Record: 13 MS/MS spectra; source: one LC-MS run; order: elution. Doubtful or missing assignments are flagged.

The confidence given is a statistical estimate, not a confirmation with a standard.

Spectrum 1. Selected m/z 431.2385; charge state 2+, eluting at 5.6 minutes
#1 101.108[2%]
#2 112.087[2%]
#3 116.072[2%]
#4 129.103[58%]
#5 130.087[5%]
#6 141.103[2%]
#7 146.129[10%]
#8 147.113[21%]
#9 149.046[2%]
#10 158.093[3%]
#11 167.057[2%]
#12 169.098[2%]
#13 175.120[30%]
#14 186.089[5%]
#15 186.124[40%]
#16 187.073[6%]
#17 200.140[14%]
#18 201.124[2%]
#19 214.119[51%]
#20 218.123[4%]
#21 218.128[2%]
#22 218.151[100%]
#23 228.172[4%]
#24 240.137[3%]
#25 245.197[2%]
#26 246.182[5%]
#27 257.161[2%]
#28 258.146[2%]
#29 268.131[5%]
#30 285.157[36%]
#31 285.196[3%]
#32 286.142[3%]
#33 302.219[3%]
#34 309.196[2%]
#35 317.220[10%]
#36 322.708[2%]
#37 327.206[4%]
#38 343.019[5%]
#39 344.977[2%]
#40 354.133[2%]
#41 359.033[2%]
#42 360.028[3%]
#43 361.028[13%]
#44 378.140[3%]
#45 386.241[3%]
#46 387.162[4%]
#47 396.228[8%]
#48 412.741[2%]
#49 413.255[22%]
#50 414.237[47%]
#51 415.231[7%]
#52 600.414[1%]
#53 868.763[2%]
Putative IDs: none found

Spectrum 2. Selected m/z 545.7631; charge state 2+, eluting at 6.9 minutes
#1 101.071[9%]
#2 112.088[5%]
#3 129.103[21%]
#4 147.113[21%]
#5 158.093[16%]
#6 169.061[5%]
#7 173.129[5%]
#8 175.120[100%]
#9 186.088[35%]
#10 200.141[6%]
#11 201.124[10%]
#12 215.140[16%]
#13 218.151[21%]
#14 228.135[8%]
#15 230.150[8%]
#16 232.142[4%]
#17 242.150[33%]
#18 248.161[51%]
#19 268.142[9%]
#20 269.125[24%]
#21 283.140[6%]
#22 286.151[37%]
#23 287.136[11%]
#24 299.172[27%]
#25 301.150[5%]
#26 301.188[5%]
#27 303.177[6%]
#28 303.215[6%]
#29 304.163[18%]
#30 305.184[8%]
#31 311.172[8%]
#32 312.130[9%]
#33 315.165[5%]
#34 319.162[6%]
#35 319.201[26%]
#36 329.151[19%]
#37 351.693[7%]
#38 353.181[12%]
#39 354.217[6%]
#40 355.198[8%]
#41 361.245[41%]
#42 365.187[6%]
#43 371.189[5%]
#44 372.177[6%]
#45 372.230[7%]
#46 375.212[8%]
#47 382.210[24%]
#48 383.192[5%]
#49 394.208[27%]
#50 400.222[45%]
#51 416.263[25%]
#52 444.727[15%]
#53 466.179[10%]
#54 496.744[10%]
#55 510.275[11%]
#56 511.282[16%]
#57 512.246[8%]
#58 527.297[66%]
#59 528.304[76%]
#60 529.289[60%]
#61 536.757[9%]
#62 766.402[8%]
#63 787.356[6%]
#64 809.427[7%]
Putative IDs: no peptide assigned

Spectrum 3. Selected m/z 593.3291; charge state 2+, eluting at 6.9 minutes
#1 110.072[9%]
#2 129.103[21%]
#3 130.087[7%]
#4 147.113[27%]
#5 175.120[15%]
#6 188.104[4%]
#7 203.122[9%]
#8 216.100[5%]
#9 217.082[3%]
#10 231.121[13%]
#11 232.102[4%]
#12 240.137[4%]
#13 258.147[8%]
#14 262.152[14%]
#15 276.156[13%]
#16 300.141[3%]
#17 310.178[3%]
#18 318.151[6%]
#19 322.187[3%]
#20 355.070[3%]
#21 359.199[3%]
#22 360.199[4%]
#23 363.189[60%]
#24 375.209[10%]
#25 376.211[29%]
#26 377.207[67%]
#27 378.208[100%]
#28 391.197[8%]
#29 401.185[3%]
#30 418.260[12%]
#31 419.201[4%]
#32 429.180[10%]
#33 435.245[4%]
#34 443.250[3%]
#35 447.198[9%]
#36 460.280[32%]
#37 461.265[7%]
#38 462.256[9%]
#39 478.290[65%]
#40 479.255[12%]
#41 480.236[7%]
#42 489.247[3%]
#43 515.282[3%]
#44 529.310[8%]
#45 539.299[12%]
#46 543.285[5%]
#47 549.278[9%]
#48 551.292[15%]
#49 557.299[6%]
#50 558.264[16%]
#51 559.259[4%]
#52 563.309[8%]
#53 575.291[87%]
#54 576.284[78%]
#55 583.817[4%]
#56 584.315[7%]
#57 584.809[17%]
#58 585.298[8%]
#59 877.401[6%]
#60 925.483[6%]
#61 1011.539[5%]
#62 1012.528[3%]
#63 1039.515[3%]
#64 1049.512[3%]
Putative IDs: unassigned

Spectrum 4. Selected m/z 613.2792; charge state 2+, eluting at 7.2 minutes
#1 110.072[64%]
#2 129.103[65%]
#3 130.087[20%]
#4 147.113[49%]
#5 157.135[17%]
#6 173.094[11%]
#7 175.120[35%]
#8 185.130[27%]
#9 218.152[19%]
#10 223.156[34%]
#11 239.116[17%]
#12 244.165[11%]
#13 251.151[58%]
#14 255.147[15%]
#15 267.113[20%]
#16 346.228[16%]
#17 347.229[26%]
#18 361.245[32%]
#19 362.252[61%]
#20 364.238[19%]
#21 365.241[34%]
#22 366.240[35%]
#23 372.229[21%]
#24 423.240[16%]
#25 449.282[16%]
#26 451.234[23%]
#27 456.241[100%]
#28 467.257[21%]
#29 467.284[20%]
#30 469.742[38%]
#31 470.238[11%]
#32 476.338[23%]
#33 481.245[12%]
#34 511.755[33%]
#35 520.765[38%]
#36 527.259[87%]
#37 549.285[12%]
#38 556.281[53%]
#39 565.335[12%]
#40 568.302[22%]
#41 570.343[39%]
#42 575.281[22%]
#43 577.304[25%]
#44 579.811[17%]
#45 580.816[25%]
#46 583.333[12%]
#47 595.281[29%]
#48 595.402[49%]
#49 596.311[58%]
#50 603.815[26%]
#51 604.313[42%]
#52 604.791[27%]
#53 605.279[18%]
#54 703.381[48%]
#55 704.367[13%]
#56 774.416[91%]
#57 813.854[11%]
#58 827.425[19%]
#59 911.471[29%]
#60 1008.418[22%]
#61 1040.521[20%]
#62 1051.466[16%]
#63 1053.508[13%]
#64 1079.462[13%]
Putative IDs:
1) GDDTGREYNAK, more likely than not, 70%
Interpreted peaks:
129.10: y1-H2O
130.09: y1-NH3
147.11: y1
218.15: y2
469.74: y8^2
527.26: y9^2
1008.42: b9
1053.51: y9
1079.46: b10

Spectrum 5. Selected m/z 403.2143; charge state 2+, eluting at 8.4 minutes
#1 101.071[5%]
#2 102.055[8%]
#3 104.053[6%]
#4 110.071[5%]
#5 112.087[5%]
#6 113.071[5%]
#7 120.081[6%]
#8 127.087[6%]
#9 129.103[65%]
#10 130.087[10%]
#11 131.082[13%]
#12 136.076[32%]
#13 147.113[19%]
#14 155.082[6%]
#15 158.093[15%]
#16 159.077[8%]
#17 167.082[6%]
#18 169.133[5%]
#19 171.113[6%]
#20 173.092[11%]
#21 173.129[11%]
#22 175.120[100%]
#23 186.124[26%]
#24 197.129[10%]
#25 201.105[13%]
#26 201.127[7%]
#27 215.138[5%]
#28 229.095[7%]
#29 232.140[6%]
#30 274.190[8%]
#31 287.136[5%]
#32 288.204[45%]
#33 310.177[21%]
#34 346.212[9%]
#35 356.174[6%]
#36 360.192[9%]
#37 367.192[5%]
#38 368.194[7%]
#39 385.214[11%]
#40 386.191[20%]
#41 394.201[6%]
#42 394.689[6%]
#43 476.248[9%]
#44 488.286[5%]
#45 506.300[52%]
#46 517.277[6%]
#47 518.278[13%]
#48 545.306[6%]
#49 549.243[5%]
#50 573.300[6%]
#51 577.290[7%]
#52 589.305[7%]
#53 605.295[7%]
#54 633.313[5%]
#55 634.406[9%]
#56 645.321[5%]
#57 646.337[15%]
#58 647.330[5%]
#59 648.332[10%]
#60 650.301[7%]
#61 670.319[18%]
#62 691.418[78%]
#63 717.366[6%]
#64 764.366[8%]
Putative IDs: none found

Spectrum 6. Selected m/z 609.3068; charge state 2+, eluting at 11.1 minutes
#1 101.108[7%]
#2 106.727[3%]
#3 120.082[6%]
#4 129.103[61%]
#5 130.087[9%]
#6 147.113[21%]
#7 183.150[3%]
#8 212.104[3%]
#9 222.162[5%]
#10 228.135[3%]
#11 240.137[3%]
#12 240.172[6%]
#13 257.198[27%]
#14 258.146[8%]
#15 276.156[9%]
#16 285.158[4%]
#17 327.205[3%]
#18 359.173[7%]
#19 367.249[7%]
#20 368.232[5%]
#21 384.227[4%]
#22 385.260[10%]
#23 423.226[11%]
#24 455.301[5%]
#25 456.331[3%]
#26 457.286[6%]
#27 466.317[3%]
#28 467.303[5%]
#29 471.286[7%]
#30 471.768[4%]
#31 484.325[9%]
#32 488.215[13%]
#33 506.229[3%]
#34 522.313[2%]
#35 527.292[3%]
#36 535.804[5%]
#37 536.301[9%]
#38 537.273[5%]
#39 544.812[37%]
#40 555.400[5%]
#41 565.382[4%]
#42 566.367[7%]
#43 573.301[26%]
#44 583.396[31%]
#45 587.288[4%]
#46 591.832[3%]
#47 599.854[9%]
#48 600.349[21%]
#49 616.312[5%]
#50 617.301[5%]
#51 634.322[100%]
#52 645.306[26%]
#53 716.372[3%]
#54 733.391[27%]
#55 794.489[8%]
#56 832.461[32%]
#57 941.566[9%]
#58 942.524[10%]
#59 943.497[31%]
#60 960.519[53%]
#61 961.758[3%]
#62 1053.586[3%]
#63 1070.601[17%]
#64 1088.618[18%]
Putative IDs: no peptide assigned
Some peaks fit a peptide that may have been co-isolated: KKQVVPNFEK [z=2] - y1 147.11, b2 257.20, y2 276.16, y3 423.23, b4 484.33, b5 583.40, y5 634.32, y6 733.39, b7 794.49, y7 832.46, y8 960.52, b9 1070.60

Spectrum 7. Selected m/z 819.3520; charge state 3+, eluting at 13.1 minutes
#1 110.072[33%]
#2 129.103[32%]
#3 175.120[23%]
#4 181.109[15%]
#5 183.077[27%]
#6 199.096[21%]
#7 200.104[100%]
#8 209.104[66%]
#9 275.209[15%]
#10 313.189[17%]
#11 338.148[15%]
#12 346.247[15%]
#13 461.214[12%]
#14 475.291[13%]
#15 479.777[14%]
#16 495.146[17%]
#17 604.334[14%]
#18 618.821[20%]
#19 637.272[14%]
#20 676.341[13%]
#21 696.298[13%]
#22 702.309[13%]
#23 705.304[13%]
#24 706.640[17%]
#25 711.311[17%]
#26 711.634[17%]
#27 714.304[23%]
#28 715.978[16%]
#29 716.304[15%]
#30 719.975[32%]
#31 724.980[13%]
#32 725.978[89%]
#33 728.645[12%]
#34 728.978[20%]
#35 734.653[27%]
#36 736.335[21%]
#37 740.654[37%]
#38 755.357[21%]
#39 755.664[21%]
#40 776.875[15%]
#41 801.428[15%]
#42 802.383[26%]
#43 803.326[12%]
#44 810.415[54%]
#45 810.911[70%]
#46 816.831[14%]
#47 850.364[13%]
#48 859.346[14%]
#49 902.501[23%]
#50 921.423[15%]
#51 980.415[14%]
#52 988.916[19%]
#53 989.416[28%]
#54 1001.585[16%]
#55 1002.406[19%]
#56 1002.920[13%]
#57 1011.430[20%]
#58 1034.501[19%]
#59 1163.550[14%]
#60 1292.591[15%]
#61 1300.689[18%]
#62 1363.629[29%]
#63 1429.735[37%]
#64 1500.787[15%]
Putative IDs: no peptide assigned
Some peaks fit a peptide that may have been co-isolated: HAENNAVNAIEEAKK [z=2] - b2 209.10, y2 275.21, b3 338.15, y3 346.25, y4 475.29, y5 604.33, b6 637.27, b7 736.34, b9 921.42, b10 1034.50, b11 1163.55, b12 1292.59, y12 1300.69, b13 1363.63, y13 1429.74

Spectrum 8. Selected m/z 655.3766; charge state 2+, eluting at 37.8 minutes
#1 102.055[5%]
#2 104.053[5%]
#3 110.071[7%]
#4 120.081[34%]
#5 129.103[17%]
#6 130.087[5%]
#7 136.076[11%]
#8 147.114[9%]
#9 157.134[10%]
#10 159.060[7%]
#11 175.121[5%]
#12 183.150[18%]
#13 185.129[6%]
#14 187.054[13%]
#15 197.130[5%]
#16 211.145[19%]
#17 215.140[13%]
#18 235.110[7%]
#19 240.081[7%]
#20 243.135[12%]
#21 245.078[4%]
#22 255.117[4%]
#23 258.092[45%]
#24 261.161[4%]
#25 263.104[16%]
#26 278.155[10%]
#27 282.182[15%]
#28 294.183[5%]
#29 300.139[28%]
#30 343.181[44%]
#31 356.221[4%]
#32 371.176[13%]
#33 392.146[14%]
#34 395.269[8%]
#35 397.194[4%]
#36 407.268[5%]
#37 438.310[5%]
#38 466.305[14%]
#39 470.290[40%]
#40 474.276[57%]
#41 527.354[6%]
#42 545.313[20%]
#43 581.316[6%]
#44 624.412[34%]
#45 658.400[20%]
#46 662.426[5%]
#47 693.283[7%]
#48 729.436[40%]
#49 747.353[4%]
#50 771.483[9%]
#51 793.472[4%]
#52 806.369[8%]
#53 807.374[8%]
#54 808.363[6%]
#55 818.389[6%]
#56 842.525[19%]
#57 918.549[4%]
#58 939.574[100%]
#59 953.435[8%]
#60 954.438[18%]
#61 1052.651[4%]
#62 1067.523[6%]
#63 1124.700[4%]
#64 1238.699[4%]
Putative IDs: none found

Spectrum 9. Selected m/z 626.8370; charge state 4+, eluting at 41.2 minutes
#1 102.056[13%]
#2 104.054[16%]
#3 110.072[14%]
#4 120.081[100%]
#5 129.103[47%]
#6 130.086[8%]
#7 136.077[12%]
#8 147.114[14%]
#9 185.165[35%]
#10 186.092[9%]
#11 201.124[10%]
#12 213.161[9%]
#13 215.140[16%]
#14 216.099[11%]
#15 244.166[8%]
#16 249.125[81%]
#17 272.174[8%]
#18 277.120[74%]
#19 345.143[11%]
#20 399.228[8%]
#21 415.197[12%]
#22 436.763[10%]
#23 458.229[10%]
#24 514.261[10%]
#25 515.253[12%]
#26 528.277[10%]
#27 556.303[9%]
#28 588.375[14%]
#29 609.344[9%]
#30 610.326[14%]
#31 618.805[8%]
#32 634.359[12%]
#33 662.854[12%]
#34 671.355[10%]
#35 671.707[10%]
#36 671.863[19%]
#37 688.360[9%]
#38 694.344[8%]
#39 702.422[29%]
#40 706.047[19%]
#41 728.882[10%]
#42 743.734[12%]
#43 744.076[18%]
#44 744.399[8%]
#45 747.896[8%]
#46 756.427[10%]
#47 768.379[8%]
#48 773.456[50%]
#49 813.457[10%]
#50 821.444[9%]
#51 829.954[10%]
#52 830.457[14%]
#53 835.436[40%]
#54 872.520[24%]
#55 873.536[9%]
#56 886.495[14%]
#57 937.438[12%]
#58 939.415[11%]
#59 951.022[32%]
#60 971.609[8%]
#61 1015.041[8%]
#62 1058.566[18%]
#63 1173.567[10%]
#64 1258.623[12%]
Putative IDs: unknown

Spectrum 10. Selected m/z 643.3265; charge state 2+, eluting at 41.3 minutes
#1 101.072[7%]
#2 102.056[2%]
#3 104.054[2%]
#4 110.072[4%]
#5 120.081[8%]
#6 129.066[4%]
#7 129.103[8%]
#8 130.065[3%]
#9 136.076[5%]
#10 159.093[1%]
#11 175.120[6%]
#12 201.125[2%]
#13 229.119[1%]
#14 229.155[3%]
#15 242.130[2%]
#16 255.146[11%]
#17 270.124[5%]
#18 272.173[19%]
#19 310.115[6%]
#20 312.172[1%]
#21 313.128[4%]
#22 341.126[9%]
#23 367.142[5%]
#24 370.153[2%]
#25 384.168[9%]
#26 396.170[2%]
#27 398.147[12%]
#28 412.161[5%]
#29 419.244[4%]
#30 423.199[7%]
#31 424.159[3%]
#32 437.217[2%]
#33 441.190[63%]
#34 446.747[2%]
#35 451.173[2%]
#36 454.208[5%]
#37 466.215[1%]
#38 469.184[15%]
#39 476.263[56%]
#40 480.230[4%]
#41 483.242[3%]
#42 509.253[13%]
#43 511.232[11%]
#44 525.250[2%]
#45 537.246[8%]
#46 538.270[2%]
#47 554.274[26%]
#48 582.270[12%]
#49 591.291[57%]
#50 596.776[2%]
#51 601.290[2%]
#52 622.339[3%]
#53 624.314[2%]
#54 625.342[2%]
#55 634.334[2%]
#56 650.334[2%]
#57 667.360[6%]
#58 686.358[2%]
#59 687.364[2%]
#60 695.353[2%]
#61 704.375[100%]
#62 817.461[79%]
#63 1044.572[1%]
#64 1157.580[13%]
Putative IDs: no confident match

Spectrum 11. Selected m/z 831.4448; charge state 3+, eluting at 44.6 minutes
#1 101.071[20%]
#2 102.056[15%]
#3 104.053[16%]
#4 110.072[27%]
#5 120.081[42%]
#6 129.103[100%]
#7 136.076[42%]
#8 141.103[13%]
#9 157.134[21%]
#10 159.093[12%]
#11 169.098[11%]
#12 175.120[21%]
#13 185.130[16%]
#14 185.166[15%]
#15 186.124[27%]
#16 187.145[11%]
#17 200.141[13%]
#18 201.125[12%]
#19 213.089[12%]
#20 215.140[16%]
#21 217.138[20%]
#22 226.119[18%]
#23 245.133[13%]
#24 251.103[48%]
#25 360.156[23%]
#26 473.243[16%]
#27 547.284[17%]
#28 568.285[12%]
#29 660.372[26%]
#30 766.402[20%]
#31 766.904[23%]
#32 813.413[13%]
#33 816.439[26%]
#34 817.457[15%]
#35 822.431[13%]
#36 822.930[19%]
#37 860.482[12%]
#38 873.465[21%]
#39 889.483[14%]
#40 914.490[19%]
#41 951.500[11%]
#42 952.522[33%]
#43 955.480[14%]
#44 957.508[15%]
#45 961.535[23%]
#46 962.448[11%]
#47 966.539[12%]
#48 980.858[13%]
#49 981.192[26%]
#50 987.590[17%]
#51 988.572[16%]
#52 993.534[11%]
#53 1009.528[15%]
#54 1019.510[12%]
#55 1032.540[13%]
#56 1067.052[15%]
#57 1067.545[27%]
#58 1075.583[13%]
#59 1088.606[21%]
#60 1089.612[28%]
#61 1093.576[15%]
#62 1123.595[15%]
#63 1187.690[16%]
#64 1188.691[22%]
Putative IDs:
1) NVQFALNSAKLDASATSILTEAAR isolated at M+1, about even, 40%
2) TLAYEARRFPAAAETALAWLDR, less likely, 10%
The fragments do not clearly separate these candidates.
Interpreted peaks (top candidate):
101.07: immonium Q
102.06: immonium E
120.08: immonium F
175.12: y1
186.12: a2
547.28: y5
660.37: y6
816.44: b16^2
860.48: y8
961.54: y9
966.54: y19^2
993.53: y20-NH3^2
1067.05: y21-NH3^2
1067.55: y21-NH3^2 iso1
1075.58: y21^2
1123.60: b22^2

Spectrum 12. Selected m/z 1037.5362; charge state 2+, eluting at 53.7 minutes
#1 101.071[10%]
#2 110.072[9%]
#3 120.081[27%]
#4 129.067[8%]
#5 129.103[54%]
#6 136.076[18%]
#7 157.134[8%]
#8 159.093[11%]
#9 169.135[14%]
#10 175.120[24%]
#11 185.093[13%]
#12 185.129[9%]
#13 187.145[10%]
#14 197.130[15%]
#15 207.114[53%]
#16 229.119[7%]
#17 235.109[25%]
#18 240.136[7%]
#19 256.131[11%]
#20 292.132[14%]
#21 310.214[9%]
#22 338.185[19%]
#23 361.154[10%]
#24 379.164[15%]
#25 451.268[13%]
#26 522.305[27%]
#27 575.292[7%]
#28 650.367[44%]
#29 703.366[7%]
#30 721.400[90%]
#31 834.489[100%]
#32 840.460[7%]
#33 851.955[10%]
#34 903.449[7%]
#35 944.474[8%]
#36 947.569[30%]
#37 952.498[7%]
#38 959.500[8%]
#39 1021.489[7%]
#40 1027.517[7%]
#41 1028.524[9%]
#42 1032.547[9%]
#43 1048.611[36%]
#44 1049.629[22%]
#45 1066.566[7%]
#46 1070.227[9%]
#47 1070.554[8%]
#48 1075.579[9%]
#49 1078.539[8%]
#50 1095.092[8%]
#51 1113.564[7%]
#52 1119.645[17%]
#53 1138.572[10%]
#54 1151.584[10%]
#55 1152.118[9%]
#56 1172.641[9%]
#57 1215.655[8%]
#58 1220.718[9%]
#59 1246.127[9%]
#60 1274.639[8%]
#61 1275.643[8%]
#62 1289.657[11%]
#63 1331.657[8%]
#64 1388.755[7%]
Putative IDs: no peptide assigned

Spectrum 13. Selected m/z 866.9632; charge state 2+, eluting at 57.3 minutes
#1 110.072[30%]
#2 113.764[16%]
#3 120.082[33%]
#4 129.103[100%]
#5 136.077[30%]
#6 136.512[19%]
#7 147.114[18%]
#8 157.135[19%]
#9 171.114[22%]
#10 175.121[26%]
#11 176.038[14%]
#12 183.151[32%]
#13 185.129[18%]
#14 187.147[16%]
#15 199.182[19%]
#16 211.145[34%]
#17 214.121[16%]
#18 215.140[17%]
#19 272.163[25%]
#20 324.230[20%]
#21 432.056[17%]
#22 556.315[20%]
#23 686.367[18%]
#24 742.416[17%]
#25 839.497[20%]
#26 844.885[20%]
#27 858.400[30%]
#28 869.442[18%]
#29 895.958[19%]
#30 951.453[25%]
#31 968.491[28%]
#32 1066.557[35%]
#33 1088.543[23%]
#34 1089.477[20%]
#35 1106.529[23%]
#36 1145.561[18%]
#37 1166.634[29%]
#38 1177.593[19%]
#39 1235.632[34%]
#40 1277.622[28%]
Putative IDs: no peptide assigned

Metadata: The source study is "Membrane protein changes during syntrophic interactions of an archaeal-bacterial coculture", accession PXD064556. Species listed for the study: Nitratidesulfovibrio vulgaris str. Hildenborough and Methanococcus maripaludis S2. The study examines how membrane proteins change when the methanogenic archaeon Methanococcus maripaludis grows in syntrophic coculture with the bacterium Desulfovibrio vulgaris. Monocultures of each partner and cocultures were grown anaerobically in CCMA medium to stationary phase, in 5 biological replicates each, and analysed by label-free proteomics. Sample conditions: material: whole cells; medium: CCMA medium, anaerobic, 37 °C; time: stationary phase. The digestion used trypsin. Note that the data were acquired on Orbitrap Exploris 480 with HCD fragmentation.